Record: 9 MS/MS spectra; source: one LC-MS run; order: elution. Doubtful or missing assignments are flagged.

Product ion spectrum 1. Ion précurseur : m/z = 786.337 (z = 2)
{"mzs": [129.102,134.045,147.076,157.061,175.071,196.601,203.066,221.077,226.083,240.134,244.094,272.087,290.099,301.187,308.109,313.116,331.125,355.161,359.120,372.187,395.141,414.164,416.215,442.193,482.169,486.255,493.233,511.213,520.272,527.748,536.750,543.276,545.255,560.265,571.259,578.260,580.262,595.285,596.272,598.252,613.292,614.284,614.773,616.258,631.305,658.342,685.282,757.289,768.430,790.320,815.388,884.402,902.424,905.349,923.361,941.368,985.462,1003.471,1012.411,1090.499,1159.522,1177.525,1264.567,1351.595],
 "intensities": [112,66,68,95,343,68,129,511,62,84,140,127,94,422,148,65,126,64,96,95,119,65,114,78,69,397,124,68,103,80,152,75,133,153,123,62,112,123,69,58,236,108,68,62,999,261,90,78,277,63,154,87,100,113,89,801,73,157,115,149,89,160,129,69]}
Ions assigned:
y1 134.045
y2 221.077
y3 308.109
y4 395.141
y5 482.169
y8 757.289
y10 941.368
y11 1012.411
b3 372.187
b5 560.265
b6 631.305
b8 815.388
b9 902.424
b10 1003.471
b11 1090.499
b12 1177.525
b13 1264.567
b14 1351.595
y2-H2O 203.066
y3-H2O 290.099
y10-H2O 923.361
b2-NH3 240.134
b3-NH3 355.161
b4-NH3 442.193
b6-H2O 613.292
b6-NH3 614.284
b9-H2O 884.402
b10-H2O 985.462
b10-H2O 2+ 493.233
b11-H2O 2+ 536.750
b12-H2O 1159.522
b12-H2O 2+ 580.262
SS-CO internal 147.076
SS-H2O internal 157.061
SS internal 175.071
QD internal 244.094
QDS-H2O internal 313.116
QDS internal 331.125
Likeliest peptide: KQDSTAPSSTSSSSSD [0.99]
Theoretical neutral mass: 1570.6595 Da
Share of listed intensity explained: 66%
From protein: Na(+)/H(+) exchange regulatory cofactor NHE-RF1 (NHERF1, Q3SZK8)
Residues: 313-328
Order taken from the database: K1-D3, S4-T5, P7-S8

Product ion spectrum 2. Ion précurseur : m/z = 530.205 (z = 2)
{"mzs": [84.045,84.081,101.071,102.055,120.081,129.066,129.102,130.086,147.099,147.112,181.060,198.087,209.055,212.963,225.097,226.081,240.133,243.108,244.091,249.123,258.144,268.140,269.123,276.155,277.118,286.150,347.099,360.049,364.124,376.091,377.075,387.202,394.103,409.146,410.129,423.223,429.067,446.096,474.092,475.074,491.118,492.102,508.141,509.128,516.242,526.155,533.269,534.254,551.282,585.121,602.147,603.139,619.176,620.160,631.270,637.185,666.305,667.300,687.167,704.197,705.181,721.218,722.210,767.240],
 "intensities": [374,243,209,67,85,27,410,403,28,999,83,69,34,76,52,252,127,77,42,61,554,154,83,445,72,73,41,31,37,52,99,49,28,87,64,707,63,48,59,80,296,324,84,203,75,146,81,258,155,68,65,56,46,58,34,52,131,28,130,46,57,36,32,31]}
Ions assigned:
y1 147.112
y2 276.155
y3 423.223
y4 551.282
y5 666.305
b2 243.108
b3 394.103
b4 509.128
b5 637.185
y1-H2O 129.102
y1-NH3 130.086
y2-H2O 258.144
y4-H2O 533.269
y4-NH3 534.254
b2-H2O 225.097
b2-NH3 226.081
b3-H2O 376.091
b3-NH3 377.075
b4-H2O 491.118
b4-NH3 492.102
b5-H2O 619.176
b5-NH3 620.160
a1 101.071
DQ internal 244.091
FE-CO internal 249.123
FE internal 277.118
immonium E-H2O 84.045
immonium K-NH3 84.081
immonium E 102.055
immonium F 120.081
Likeliest peptide: QNC(+47.98)DQFEK [0.90]
Theoretical neutral mass: 1058.3975 Da
Share of listed intensity explained: 76%
From protein: Albumin (ALB, P02769)
Residues: 413-420
Order taken from the database: Q1-N2

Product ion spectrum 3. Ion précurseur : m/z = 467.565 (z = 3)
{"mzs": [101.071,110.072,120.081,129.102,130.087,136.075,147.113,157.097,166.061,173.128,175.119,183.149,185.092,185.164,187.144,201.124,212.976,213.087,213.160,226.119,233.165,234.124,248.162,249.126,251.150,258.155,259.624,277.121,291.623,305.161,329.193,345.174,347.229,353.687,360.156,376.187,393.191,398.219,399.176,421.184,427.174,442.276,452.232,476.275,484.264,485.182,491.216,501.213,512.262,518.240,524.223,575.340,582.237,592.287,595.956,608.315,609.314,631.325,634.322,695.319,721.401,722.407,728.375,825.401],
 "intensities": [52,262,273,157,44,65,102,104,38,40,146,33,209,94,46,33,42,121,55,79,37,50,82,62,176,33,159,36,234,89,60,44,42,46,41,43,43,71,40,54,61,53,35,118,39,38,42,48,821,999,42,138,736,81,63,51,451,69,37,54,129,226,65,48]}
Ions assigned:
y1 175.119
y3 485.182
y4 582.237
y4 2+ 291.623
y5 695.319
b2 251.150
b3 398.219
b4 512.262
b5 609.314
b5 2+ 305.161
b6 2+ 353.687
y2-CH4SO 258.155
y3-CH4SO 421.184
y4-CH4SO 518.240
y4-CH4SO 2+ 259.624
y5-CH4SO 631.325
y6-CH4SO 728.375
b5-NH3 592.287
b6-NH3 2+ 345.174
a4 484.264
HFN internal 399.176
immonium H 110.072
immonium F 120.081
Likeliest peptide: IHFNPPLPM(+31.99)M(+15.99)R [0.90]
Theoretical neutral mass: 1399.6741 Da
Share of listed intensity explained: 63%
From protein: Amine oxidase [flavin-containing] B (MAOB, P56560)
Residues: 272-282
Order taken from the database: I1-H2, M9-M10

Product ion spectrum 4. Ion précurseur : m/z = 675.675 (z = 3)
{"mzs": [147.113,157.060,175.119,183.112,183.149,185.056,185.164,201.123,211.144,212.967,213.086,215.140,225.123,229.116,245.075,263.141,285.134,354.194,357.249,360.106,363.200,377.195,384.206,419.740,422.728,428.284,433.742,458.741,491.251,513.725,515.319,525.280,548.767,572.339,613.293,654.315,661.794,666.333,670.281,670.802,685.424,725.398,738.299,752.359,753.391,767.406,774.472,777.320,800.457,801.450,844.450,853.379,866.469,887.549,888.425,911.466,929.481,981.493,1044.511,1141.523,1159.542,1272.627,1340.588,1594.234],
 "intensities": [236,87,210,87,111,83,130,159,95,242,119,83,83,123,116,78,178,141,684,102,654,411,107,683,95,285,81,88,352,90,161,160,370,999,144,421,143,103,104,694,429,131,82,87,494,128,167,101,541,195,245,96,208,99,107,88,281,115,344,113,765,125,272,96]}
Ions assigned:
y1 147.113
y3 357.249
y4 428.284
y5 515.319
y6 572.339
y7 685.424
y8 800.457
y9 929.481
y10 1044.511
y11 1159.542
y12 1272.627
b4 525.280
b4 2+ 263.141
b5 654.315
b6 753.391
b6 2+ 377.195
b7 866.469
b7 2+ 433.742
b8 981.493
b8 2+ 491.251
b9 2+ 548.767
b10 2+ 613.293
b11 1340.588
b11 2+ 670.802
y9-H2O 911.466
y11-H2O 1141.523
b11-H2O 2+ 661.794
PL-CO internal 183.149
EV-CO internal 201.123
PL internal 211.144
PD internal 213.086
EV internal 229.116
DE internal 245.075
Likeliest peptide: (+27.99)-RKPDEVLDDEDIGSAPLK [0.65]

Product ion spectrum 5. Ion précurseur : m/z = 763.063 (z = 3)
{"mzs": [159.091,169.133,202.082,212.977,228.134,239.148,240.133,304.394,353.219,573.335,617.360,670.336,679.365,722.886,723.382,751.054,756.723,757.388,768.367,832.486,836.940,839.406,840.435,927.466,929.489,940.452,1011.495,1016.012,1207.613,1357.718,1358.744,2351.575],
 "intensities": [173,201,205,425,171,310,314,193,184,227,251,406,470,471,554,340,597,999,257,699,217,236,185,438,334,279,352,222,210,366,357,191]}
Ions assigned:
y5 617.360
y7 832.486
y10 2+ 573.335
y12 1357.718
y12 2+ 679.365
y13 2+ 722.886
y16 2+ 929.489
b2-H2O 239.148
b2-NH3 240.133
p-H2O 3+ 756.723
immonium W 159.091
y13 2+ isotope 723.382
Likeliest peptide: QKGDWNLSPDAEISKEILSR selected as M+1 [0.85]
Theoretical neutral mass: 2285.1652 Da
Share of listed intensity explained: 44%
From protein: D-aspartate oxidase (DDO, P31228)
Residues: 238-257
Order taken from the database: Q1-D4, W5-L7, P9-D10, A11-I13, S14-K15, E16-R20

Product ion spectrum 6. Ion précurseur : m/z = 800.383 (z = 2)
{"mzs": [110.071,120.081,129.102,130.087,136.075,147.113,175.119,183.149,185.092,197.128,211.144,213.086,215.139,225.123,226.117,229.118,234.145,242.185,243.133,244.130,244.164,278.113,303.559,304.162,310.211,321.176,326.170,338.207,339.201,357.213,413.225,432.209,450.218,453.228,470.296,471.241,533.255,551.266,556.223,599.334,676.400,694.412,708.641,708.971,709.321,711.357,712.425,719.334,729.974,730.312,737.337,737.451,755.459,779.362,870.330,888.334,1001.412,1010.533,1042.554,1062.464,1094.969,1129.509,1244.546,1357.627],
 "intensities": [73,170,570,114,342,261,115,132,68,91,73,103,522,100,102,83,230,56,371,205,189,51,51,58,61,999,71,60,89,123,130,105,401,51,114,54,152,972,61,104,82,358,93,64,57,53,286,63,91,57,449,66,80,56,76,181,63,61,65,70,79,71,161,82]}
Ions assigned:
y1 147.113
y2 234.145
y3 321.176
y4 450.218
y5 551.266
y6 737.337
y7 888.334
y8 1001.412
y9 1129.509
y10 1244.546
y11 1357.627
b2 243.133
b4 471.241
b5 599.334
b6 712.425
b7 2+ 432.209
y1-H2O 129.102
y1-NH3 130.087
y5-H2O 533.255
y6-H2O 719.334
y7-H2O 870.330
b2-H2O 225.123
b3-H2O 338.207
b4-H2O 453.228
b6-H2O 694.412
a2 215.139
LD internal 229.118
KI internal 242.185
DK internal 244.130
LDK internal 357.213
LLDK internal 470.296
Likeliest peptide: ELLDKIC(+47.98)WTESSK [0.90]
Theoretical neutral mass: 1598.7498 Da
Share of listed intensity explained: 71%
From protein: Amine oxidase [flavin-containing] B (MAOB, P56560)
Residues: 150-162
Order taken from the database: E1-L2

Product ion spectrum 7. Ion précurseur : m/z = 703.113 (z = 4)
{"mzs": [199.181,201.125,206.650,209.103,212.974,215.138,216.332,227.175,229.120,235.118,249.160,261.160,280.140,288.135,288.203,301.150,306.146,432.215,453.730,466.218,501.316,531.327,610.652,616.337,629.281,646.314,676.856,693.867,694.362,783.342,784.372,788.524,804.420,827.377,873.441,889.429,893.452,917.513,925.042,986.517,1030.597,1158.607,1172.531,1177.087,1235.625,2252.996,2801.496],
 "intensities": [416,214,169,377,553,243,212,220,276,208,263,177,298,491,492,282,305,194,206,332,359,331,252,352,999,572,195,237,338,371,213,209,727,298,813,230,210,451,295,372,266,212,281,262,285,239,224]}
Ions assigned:
y2 288.203
y4 501.316
y5 616.337
y7 804.420
y8 917.513
y9 1030.597
b2 209.103
b3 280.140
b4 466.218
b5 629.281
b13 2+ 783.342
b15 2+ 889.429
b5-H2O 2+ 306.146
Likeliest peptide: HAAWYPSEM(+15.99)LEPHIVLLTSDNVIR selected as M+2 [0.85]
Theoretical neutral mass: 2806.4112 Da
Share of listed intensity explained: 36%
From protein: Nucleoporin 88 (NUP88, F6R672)
Residues: 176-199
Order taken from the database: H1-A2, P6-H13, I14-V15, T18-S19, N21-V22, I23-R24

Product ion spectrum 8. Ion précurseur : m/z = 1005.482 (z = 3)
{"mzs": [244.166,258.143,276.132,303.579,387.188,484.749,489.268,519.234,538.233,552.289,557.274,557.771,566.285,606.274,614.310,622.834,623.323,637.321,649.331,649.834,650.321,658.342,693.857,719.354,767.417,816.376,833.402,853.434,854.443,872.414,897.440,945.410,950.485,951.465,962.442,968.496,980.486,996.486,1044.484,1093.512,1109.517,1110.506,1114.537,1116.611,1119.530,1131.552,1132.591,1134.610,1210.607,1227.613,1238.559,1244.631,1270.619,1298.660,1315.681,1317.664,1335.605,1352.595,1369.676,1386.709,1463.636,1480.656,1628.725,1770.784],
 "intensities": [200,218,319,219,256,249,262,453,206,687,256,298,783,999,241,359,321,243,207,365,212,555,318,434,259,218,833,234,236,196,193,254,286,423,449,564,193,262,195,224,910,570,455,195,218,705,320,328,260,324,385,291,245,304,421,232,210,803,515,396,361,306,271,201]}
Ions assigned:
y4 519.234
y5 606.274
y6 719.354
y7 833.402
y8 962.442
y9 1109.517
y10 1238.559
y11 1352.595
y12 1480.656
b6 767.417
b7 854.443
b8 968.496
b8 2+ 484.749
b9 1131.552
b9 2+ 566.285
b10 1244.631
b10 2+ 622.834
b11 1315.681
b11 2+ 658.342
b12 1386.709
b12 2+ 693.857
y2-H2O 258.143
y3-H2O 387.188
y7-NH3 816.376
y8-NH3 945.410
y12-NH3 1463.636
b5-NH3 637.321
b8-H2O 950.485
b8-NH3 951.465
b9-NH3 1114.537
b9-H2O 2+ 557.274
b9-NH3 2+ 557.771
b10-NH3 1227.613
b10-NH3 2+ 614.310
b11-NH3 1298.660
b11-H2O 2+ 649.331
b11-NH3 2+ 649.834
b12-NH3 1369.676
FQ internal 276.132
Likeliest peptide: QQLHFISNYLAAFQNEFENLSNEEK selected as M+1 [0.98]
Theoretical neutral mass: 3012.4254 Da
Share of listed intensity explained: 71%
From protein: Ethanolamine kinase (CHKA, A0A3Q1LRY5)
Residues: 487-511
Order taken from the database: Q1-I6, N22-K25

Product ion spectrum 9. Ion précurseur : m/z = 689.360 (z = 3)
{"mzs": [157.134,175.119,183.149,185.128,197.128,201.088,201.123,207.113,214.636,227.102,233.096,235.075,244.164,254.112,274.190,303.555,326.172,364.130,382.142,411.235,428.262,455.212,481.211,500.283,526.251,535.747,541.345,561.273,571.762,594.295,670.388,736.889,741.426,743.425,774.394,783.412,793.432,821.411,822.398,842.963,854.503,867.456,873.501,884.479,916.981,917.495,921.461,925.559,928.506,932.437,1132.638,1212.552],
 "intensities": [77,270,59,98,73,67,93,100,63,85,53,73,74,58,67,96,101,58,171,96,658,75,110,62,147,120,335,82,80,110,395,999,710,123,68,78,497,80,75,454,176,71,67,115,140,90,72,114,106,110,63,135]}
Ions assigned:
y1 175.119
y2 274.190
y4 428.262
y4 2+ 214.636
y5 541.345
y6 670.388
y7 741.426
y8 854.503
y14 2+ 736.889
y15 2+ 793.432
y16 2+ 842.963
b3 382.142
b4 481.211
b5 594.295
b11 1212.552
y4-NH3 411.235
b3-H2O 364.130
a2 207.113
AL-CO internal 157.134
AL internal 185.128
EA internal 201.088
SM(+15.99) internal 235.075
Likeliest peptide: FSM(+15.99)VLPEVEAALAEIPGVR, carrying a sodium ion in place of a proton (+21.982 Da) at an undetermined site [0.90]
From protein: Isochorismatase domain-containing protein 1 (ISOC1, A6QLY4)
Residues: 185-203

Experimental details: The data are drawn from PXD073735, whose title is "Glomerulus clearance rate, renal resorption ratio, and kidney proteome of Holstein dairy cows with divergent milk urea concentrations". Origin (species): Bos taurus. Sample conditions: strain: German Holstein; material: kidney cortex and medulla; medium: total mixed ration, 15% crude protein. Digestion enzyme: trypsin. Recorded on Q Exactive HF.